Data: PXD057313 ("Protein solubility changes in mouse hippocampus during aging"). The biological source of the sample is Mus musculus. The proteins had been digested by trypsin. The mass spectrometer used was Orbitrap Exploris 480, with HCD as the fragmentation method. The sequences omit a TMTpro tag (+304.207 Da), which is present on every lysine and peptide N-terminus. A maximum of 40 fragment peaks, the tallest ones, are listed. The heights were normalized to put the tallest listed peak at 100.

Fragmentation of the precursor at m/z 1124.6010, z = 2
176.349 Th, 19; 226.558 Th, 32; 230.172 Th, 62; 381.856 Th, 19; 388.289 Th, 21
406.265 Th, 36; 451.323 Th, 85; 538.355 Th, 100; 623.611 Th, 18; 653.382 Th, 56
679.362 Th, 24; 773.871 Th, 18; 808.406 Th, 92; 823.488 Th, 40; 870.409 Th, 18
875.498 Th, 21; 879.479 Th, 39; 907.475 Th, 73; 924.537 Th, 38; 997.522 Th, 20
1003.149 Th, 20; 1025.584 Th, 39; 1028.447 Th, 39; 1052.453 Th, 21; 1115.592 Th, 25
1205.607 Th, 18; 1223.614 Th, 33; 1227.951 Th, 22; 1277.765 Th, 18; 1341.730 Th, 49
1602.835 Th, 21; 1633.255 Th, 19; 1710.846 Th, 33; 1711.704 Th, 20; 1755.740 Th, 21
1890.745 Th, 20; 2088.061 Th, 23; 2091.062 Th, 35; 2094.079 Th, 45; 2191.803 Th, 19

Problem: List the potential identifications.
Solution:
1) TGSEEVTSQTTGIDSK | 99%

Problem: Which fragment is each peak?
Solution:
y2	538.355
b5	808.406
y1	451.323
b6	907.475
y3	653.382
y10	1341.730
y5	823.488
y7	1025.584
a6	879.479
y6	924.537
b1	406.265
b14	1710.846
b9	1223.614
prec-18^2	1115.592
b4	679.362
b9-18	1205.607

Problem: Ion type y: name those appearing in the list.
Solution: y1, y2, y3, y5, y6, y7 and y10.

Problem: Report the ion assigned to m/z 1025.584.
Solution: Peak m/z 1025.584 -> y7: the last 7 residues (TTGIDSK), charge 1+.